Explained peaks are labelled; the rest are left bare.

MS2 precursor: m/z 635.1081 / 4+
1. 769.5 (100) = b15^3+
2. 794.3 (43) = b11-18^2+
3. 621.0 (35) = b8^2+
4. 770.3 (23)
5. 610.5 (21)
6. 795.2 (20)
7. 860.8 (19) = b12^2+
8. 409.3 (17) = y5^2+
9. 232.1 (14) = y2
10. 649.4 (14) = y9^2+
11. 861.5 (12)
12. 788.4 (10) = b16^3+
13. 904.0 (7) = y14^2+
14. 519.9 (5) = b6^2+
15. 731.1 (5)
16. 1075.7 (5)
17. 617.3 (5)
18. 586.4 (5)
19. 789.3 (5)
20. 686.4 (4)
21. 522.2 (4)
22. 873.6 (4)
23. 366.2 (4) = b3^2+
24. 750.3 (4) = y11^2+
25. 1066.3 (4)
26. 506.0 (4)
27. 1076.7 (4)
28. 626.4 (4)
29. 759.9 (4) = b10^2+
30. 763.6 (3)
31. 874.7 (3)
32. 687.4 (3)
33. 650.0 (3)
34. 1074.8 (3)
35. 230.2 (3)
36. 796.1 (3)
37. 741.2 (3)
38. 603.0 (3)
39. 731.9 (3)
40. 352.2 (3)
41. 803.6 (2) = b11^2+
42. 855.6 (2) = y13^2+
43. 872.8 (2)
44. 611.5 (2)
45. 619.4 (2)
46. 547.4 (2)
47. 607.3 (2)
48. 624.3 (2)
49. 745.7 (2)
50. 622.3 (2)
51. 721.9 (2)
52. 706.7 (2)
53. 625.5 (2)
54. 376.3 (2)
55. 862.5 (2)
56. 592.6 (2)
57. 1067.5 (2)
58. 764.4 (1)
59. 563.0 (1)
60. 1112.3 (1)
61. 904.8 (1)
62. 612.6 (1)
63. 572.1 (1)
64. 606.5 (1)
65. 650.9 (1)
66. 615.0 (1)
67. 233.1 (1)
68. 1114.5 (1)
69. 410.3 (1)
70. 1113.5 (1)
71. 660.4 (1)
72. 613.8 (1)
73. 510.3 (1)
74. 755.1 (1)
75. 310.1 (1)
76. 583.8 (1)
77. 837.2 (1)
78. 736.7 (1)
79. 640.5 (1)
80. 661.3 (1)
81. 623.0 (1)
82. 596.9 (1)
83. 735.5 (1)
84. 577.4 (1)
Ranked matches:
#1 [TMT6plex]-SGK[TMT6plex]PPISDMFSDLK[TMT6plex]DGR (99%)
Modified residues: a TMT 6/10/11-plex tag on the N-terminus, a TMT 6/10/11-plex tag on K3 and a TMT 6/10/11-plex tag on K14
Monoisotopic mass: 2536.3928 Da
Precursor error: +4.1 ppm
Share of listed intensity explained: 56%
Measured neutral mass: 2536.403 Da
Order not shown by the fragments: S1-K3, P5-I6, S7-D8, M9-F10, L13-D15

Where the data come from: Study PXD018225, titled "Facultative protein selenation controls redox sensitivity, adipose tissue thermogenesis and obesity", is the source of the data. Sample from Mus musculus. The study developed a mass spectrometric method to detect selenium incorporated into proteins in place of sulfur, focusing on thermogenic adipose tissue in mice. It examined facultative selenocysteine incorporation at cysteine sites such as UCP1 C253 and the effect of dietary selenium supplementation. Peptides were produced with trypsin as the protease. Run on LTQ Orbitrap Velos, fragmented with CID. MS2 resolution: low (0.5 m/z tolerance).